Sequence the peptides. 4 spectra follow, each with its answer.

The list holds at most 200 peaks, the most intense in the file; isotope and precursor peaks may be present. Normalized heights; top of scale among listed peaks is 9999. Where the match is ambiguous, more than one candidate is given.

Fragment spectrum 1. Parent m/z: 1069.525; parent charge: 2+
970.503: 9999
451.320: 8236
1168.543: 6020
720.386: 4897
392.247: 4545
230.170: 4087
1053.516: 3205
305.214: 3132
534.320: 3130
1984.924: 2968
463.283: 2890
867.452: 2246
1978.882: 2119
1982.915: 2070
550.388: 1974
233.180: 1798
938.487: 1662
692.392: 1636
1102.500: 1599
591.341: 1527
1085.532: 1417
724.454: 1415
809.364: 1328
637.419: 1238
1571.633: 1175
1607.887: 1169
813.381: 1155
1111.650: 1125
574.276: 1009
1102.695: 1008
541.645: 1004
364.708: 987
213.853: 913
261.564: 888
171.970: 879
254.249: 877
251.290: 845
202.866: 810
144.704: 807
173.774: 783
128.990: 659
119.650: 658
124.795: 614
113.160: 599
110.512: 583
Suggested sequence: [+304.2071]-SAAGEFADDPC[+45.9877]SSVK[+304.2071]
Assignment confidence: very likely
Alternative assignments: none found
Fragment annotation: whole tag 305.21, b1 392.25, y1 451.32, b2 463.28, b3 534.32, y2 550.39, b4 591.34, y3 637.42, a5 692.39, b5 720.39, y4 724.45, b6 867.45, b7 938.49, y6 970.50, b8 1053.52, y7 1085.53, b9 1168.54

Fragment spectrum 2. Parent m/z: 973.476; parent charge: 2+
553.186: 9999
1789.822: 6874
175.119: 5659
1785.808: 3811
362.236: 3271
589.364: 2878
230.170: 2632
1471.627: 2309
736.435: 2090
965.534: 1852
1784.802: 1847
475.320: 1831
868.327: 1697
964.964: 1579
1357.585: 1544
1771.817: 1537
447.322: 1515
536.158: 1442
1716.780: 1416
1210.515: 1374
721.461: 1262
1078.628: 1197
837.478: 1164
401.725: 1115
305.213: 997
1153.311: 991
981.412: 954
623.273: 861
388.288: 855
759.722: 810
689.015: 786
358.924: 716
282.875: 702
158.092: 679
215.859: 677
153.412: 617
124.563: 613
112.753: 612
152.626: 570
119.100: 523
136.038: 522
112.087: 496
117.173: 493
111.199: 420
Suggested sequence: [+304.2071]-GINFTQLSIDNC[+45.9877]DR
Assignment confidence: very likely
Alternative assignments: none found
Fragment annotation: R-NH3 immonium 112.09, y1-NH3 158.09, y1 175.12, whole tag 305.21, b1 362.24, a2 447.32, b2 475.32, y4-NH3 536.16, y4 553.19, b3 589.36, b4 736.44, b5 837.48, y7 868.33, precursor-NH3++ 964.96, b6 965.53, y8 981.41, b7 1078.63, y10 1210.52, y11 1357.59, y12 1471.63, b13 1771.82

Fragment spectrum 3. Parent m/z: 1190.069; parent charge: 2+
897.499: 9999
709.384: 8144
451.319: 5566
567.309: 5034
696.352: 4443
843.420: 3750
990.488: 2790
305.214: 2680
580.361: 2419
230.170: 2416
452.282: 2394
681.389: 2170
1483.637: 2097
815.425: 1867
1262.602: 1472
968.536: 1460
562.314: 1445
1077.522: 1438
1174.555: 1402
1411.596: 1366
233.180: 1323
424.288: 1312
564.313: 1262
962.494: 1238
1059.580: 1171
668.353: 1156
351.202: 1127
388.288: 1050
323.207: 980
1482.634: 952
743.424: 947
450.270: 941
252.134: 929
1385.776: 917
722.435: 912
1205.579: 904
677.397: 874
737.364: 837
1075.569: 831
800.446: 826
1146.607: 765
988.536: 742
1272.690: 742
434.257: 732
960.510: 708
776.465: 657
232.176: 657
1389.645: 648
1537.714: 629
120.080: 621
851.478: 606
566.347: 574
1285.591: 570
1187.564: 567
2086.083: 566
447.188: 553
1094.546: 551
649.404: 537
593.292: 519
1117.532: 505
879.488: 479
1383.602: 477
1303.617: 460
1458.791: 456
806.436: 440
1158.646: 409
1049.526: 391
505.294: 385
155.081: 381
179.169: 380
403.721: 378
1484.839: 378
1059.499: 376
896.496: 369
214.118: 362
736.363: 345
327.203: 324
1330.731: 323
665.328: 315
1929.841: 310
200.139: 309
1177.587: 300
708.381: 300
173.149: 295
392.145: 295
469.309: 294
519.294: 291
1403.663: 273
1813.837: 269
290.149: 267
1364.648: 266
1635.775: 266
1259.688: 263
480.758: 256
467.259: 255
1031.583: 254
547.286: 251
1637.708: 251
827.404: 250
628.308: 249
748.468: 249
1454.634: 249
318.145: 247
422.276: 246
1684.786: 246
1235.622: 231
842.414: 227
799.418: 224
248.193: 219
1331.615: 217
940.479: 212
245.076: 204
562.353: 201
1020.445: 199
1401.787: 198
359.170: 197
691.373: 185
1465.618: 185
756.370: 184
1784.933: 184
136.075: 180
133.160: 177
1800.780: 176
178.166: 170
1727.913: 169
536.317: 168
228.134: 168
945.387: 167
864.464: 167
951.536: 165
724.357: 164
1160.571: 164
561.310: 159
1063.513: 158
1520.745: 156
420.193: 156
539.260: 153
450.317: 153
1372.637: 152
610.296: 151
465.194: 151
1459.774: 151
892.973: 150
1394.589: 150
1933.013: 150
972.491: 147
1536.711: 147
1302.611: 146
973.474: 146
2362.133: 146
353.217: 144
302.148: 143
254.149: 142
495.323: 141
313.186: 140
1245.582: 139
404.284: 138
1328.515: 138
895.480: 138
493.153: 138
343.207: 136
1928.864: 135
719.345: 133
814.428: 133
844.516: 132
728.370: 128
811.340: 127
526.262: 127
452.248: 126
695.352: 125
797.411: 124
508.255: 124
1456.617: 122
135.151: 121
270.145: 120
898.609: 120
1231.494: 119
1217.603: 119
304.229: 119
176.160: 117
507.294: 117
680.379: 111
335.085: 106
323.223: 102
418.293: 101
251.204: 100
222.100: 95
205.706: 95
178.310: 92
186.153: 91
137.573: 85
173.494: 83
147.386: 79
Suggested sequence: [+304.2071]-FDEFFSQGC[+45.9877]APGYEK[+304.2071]
Assignment confidence: very likely
Alternative assignments: none found
Fragment annotation: F immonium 120.08, tag reporter 135.15, Y immonium 136.08, internal-PG 155.08, internal-DE 245.08, whole tag 305.21, internal-PGY 318.15, internal-QGC[+45.9877] 335.09, internal-DEF 392.15, a1 424.29, internal-PGYE 447.19, y1 451.32, b1 452.28, y2-H2O 562.35, b2 567.31, y2 580.36, a3 668.35, b3 696.35, y3 743.42, y4 800.45, a4 815.43, b4 843.42, y5-H2O 879.49, y5 897.50, a5 962.49, y6 968.54, b5 990.49, a6 1049.53, b6 1077.52, y7 1117.53, y8 1174.56, a7 1177.59, b7-H2O 1187.56, b7 1205.58, b8-NH3 1245.58, b8 1262.60, y9-NH3 1285.59, y9 1302.61, a9 1383.60, y10 1389.65, b9 1411.60, a10 1454.63, b10-NH3 1465.62, b10 1482.63, y11 1536.71

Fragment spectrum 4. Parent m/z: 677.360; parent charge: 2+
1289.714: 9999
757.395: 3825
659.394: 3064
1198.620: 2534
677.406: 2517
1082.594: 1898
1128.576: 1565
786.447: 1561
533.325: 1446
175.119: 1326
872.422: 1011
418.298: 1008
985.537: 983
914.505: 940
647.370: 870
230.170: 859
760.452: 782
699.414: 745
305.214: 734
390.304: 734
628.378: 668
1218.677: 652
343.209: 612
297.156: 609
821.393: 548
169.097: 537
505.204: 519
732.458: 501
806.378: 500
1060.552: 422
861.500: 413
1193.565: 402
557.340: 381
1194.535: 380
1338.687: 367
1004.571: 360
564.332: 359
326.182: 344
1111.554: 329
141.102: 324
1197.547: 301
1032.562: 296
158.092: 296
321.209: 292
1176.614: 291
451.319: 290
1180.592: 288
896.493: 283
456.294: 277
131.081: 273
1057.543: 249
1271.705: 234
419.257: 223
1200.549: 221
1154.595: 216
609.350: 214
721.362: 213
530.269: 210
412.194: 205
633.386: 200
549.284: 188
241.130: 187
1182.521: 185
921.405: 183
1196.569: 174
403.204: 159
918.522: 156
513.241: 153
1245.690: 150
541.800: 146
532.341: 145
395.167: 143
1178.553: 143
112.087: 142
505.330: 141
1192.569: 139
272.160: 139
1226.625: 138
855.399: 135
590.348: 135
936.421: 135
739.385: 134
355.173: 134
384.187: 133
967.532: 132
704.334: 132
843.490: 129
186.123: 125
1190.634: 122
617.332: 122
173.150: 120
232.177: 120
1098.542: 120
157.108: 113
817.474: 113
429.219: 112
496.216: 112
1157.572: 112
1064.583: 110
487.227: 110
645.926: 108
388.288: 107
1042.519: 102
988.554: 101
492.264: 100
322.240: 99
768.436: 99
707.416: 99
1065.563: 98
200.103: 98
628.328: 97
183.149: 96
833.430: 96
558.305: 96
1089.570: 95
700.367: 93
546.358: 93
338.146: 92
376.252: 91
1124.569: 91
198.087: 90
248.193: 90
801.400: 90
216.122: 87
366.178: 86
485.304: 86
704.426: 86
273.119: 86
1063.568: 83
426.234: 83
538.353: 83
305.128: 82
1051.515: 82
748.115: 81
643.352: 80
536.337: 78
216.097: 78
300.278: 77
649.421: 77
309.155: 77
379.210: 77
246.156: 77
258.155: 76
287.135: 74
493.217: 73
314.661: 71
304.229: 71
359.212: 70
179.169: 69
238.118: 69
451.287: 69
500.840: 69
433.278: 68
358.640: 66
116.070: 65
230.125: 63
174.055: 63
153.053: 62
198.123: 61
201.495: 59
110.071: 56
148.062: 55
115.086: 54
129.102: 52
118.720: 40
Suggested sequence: [+304.2071]-IDGGITGNM[+15.9949]R
Assignment confidence: near certain
Alternative assignments: none found
Fragment annotation: R-NH3 immonium 112.09, y1-H2O 157.11, y1-NH3 158.09, y1 175.12, y2-CH4SO 258.16, y2-NH3 305.13, whole tag 305.21, a1 390.30, b1 418.30, y4-CH4SO 429.22, y4 493.22, a2 505.33, y5-CH4SO 530.27, b2 533.33, b3 590.35, y6-CH4SO 643.35, b4 647.37, a5 732.46, y8-CH4SO 757.40, b5 760.45, y8 821.39, b6-H2O 843.49, b6 861.50, y9-CH4SO 872.42, b7 918.52, y9 936.42, a8 1004.57, b8 1032.56

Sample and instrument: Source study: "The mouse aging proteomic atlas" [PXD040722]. Sample source (organism): Mus musculus. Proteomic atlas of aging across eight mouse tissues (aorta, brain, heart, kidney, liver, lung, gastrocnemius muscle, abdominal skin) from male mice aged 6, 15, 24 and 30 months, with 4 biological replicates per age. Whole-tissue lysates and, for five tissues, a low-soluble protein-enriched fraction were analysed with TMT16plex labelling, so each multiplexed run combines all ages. Enzyme used for proteolysis: trypsin. Recorded on Orbitrap Fusion Lumos.